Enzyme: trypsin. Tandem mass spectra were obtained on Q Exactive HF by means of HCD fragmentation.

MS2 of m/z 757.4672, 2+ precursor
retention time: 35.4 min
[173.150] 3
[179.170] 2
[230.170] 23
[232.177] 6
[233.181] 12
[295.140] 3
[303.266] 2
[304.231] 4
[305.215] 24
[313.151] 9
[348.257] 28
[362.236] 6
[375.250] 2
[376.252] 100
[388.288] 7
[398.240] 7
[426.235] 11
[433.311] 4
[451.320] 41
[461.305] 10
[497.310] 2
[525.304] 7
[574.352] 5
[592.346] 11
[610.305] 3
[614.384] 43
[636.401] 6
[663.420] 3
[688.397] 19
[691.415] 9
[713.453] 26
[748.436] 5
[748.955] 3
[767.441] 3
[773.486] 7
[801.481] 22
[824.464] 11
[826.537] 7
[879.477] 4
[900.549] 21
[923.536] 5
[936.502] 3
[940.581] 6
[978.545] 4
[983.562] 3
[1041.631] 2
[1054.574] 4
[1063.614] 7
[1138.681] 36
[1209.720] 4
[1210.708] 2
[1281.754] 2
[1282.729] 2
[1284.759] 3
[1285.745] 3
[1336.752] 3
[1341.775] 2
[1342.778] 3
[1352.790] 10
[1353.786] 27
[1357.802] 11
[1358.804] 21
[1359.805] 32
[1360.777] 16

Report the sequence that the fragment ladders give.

The precursor sits at m/z 757.4672 with charge 2+, so the neutral mass is 1512.920 Da.

y series read C-terminus first; origin at water plus a proton (19.018):
y1 451.320: +432.302 = K(+304.21)
y2 614.384: +163.064 = Y
y3 713.453: +99.069 = V
y4 826.537: +113.084 = L/I
y5 940.581: +114.044 = N
y6 1041.631: +101.050 = T
y7 1138.681: +97.050 = P
End of the y ladder to MH+: 375.25 = A with the terminal +304.21

b fragments, read from the N-terminus, starting with one proton (1.007):
b1 376.252: +375.245 = A with the terminal +304.21
b3 574.352: +198.100 = possibly P + T
b4 688.397: +114.045 = N
b5 801.481: +113.084 = L/I
b6 900.549: +99.068 = V
b7 1063.614: +163.065 = Y
End of the b ladder to MH+ - H2O: 432.30 = K(+304.21)

The spectrum is assigned to (tmtpro)-APTNIVYK(tmtpro), calculated mass 1512.916 Da. The masses do not tell L from I, so that choice is not read from the ladders.

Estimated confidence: 0.99
Peaks accounted for:
y(1) 451.320
y(2) 614.384
y(3) 713.453
y(4) 826.537
y(5) 940.581
y(6) 1041.631
y(7) 1138.681
b(1) 376.252
b(3) 574.352
b(4) 688.397
b(5) 801.481
b(6) 900.549
b(7) 1063.614
y(1)-H2O 433.311
a(1) 348.257
a(5) 773.486
precursor-NH3++ 748.955
PTN-H2O internal 295.140
PTN internal 313.151
PTNI internal 426.235
PTNIV internal 525.304
cleaved tag 305.215